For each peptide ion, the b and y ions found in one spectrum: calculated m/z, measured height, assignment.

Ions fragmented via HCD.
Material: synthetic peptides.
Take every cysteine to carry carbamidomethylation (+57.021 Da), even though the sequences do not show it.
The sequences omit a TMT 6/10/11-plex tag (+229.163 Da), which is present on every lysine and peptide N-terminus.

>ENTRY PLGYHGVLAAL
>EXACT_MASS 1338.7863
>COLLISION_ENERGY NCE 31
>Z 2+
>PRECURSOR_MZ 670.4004
m/z        Rel. Int.  label
132.1019   1.0        y1
203.1390   4.0        y2
274.1761   2.0        y3
387.2602   2.0        y4
399.2290   18.0       b5 2+
427.7397   100.0      b6 2+
440.3070   2.0        b2
477.2740   90.0       b7 2+
497.3285   2.0        b3
533.8160   69.0       b8 2+
569.3345   53.0       b9 2+
604.8531   17.0       b10 2+
660.3918   10.0       b4
797.4507   5.0        b5
854.4722   3.0        b6
953.5406   4.0        b7

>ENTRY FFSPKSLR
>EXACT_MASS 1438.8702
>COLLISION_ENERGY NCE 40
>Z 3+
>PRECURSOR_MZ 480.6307
m/z        Rel. Int.  label
175.1190   100.0      y1
288.2030   8.0        y2
366.7501   1.0        y4 2+
375.2350   10.0       y3
377.2386   50.0       b1
415.2765   13.0       y5 2+
458.7925   11.0       y6 2+
524.3070   41.0       b2
532.3267   24.0       y7 2+
533.3285   40.0       b5 2+
576.8445   29.0       b6 2+
611.3391   42.0       b3
633.3865   16.0       b7 2+
732.4929   2.0        y4
829.5457   11.0       y5
916.5778   10.0       y6
1063.6461  11.0       y7
1065.6498  2.0        b5

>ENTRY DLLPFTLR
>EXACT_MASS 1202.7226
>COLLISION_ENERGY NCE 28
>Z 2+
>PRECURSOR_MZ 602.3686
m/z        Rel. Int.  label
175.1190   60.0       y1
288.2030   7.0        y2
345.1971   36.0       b1
458.2812   24.0       b2
571.3653   100.0      b3
633.3719   41.0       y5
746.4559   18.0       y6
815.4865   16.0       b5
859.5400   25.0       y7
916.5341   23.0       b6
1029.6182  18.0       b7

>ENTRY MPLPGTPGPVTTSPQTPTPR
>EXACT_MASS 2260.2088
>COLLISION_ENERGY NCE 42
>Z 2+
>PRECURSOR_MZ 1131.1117
m/z        Rel. Int.  label
175.1190   6.0        y1
272.1717   10.0       y2
361.2107   100.0      b1
458.2635   36.0       b2
470.2722   15.0       y4
571.3475   28.0       b3
641.3435   1.0        y12 2+
699.3784   1.0        y6
718.3806   2.0        y14 2+
725.4218   5.0        b5
796.4312   17.0       y7
826.4694   6.0        b6
883.4632   9.0        y8
980.5436   1.0        b8
984.5109   7.0        y9
1085.5586  9.0        y10
1184.6270  1.0        y11
1281.6797  4.0        y12
1338.7012  3.0        y13
1435.7540  9.0        y14
1593.8231  1.0        y16
1690.8759  5.0        y17

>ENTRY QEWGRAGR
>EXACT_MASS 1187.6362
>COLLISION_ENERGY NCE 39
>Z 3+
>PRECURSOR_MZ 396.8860
m/z        Rel. Int.  label
175.1190   62.0       y1
230.1430   6.0        y4 2+
232.1404   21.0       y2
258.6537   8.0        y5 2+
303.1775   63.0       y3
351.6934   73.0       y6 2+
358.2288   79.0       b1
416.2146   19.0       y7 2+
443.7403   6.0        b5 2+
459.2786   34.0       y4
487.2714   100.0      b2
673.3507   11.0       b3
730.3721   6.0        b4
831.4220   5.0        y7

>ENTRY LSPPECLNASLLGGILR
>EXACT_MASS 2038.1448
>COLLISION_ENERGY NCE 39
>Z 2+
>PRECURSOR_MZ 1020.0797
m/z        Rel. Int.  label
175.1190   21.0       y1
288.2030   4.0        y2
343.2543   93.0       b1
401.2871   4.0        y3
430.2863   100.0      b2
458.3085   5.0        y4
515.3300   14.0       y5
527.3391   3.0        b3
628.4141   8.0        y6
741.4981   5.0        y7
753.4344   9.0        b5
756.9138   6.0        y14 2+
805.4402   49.0       y15 2+
828.5302   13.0       y8
848.9562   2.0        y16 2+
899.5673   11.0       y9
913.4651   8.0        b6
1013.6102  16.0       y10
1026.5492  5.0        b7
1126.6942  8.0        y11
1140.5920  4.0        b8
1211.6292  3.0        b9
1286.7250  16.0       y12
1298.6613  3.0        b10
1411.7452  2.0        b11
1415.7675  6.0        y13
1512.8203  20.0       y14
1609.8730  33.0       y15
1696.9050  15.0       y16